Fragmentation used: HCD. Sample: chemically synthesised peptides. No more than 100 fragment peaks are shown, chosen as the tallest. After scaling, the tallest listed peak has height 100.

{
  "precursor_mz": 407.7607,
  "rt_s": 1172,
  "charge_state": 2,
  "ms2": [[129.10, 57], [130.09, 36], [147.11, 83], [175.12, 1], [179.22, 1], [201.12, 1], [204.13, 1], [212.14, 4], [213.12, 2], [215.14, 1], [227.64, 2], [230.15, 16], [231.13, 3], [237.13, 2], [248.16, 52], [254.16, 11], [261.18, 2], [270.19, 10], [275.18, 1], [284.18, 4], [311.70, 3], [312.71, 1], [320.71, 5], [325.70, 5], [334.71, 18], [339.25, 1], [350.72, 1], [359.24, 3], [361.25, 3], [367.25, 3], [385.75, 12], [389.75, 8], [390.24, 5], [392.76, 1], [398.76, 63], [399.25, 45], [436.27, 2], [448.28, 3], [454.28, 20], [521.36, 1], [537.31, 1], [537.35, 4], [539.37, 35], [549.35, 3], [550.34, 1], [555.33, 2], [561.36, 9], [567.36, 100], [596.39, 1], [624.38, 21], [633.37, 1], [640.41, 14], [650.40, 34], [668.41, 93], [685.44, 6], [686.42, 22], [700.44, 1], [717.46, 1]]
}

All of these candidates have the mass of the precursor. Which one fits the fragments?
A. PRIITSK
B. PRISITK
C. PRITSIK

Option: B; peptide: PRISITK. b and y ions matched to peaks: 9 for A, 15 for B and 10 for C.

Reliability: near certain
Peak labels: y1 147.11; y2 248.16; y3 361.25; y4 448.28; y5 561.36; y6 717.46; y6 2+ 359.24; b2 254.16; b3 367.25; b4 454.28; b4 2+ 227.64; b5 567.36; b5 2+ 284.18; b6 668.41; b6 2+ 334.71; y1-H2O 129.10; y1-NH3 130.09; y2-H2O 230.15; y2-NH3 231.13; y6-NH3 700.44; y6-NH3 2+ 350.72; b2-NH3 237.13; b4-H2O 436.27; b5-H2O 549.35; b5-NH3 550.34; b5-H2O 2+ 275.18; b6-H2O 650.40; b6-H2O 2+ 325.70; a3 339.25; a5 539.37; a6 640.41; precursor-H2O 2+ 398.76; precursor-NH3 2+ 399.25; int. IS 201.12; int. IT 215.14